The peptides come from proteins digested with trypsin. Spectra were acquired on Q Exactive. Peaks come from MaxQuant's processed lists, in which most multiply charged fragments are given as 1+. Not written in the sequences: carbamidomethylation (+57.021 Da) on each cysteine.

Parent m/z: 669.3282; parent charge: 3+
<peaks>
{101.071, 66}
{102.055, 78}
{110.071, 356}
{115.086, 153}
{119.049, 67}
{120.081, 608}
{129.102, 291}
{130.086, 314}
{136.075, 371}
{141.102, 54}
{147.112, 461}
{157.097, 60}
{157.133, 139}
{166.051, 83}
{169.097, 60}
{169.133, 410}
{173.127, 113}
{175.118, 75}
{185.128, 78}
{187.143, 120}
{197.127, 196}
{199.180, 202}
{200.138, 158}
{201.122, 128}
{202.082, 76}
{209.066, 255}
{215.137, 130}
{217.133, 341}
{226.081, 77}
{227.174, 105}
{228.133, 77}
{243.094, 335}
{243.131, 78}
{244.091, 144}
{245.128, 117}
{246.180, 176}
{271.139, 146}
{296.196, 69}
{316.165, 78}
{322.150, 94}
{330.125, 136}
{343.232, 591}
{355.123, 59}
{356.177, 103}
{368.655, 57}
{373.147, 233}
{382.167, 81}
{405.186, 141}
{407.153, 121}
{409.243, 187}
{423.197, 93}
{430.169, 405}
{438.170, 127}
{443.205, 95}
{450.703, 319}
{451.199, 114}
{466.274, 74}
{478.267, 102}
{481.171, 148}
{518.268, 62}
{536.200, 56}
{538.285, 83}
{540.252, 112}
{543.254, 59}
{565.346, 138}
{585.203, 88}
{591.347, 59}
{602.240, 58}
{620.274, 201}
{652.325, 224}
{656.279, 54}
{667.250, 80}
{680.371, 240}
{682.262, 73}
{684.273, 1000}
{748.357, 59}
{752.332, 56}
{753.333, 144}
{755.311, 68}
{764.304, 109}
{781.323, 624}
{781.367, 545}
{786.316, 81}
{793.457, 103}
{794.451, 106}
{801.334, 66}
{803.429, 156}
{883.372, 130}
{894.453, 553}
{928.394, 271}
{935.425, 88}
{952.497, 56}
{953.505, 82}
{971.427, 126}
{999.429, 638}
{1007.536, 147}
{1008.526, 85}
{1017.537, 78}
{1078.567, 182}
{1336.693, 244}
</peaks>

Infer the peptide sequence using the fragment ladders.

The uncharged mass of the precursor at m/z 669.3282 (3+) is 2004.963 Da.

The y series is read from the C-terminus and starts from water plus a proton (19.018):
y1 147.112: +128.094 = K
y2 246.180: +99.068 = V
y3 409.243: +163.063 = Y
y4 538.285: +129.042 = E
y5 652.325: +114.040 = N
y6 781.367: +129.042 = E
y7 894.453: +113.086 = L/I
y8 1007.536: +113.083 = L/I
y9 1078.567: +71.031 = A
Between the last y ion and the whole peptide (MH+): 927.40 = unidentified residues

b-ion series, N-terminus onward, starting at 1.007 (a proton):
b(n) 684.273: +683.266 = unidentified residues
b(n) 781.323: +97.050 = P
b(n) 928.394: +147.071 = F
b(n) 999.429: +71.035 = A

Partial sequence: (683.266 Da)PFALLENEYVK. L = Leu or Ile.

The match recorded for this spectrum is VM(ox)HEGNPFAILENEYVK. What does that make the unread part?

683.266 = VM(ox)HEGN (calculated 683.270)
Whole peptide: calculated 2004.962 Da, measured 2004.963.

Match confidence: probable
Not ruled out: VMH(ox)EGNPFAILENEYVK	outside chance
Labelled peaks, assuming the first:
mz,ion
102.055,immonium E
110.071,immonium H
120.081,immonium F
129.102,y1-H2O
130.086,y1-NH3
136.075,immonium Y
147.112,y1
157.133,internal AI-CO
185.128,internal AI
199.180,internal IL-CO
215.137,internal LE-CO
217.133,internal PF-CO
226.081,internal EN-H2O
227.174,internal IL
243.131,internal LE
244.091,internal EN
245.128,internal PF
246.180,y2
316.165,internal PFA
356.177,a3
407.153,internal NEY
409.243,y3
438.170,internal HEGN
536.200,internal ENEY
538.285,y4
620.274,b6-CH4SO
652.325,y5
656.279,a6
667.250,b6-NH3
684.273,b6
753.333,a7
764.304,b7-NH3
781.323,b7
781.367,y6
894.453,y7
928.394,b8
999.429,b9
1007.536,y8
1078.567,y9